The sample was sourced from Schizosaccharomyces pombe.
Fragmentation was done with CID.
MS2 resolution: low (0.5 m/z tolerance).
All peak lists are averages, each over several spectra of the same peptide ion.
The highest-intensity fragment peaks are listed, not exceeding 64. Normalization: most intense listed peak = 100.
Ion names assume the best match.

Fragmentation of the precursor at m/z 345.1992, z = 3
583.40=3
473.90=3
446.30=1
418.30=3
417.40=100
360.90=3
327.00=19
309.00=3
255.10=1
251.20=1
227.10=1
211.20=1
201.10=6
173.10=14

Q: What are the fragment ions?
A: y5 583.40; y6^2 +H 360.90; y7^2 +I 417.40; y8^2 +L 473.90; a2 173.10

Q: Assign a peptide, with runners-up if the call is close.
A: SLIHFFAAK, very high, 99%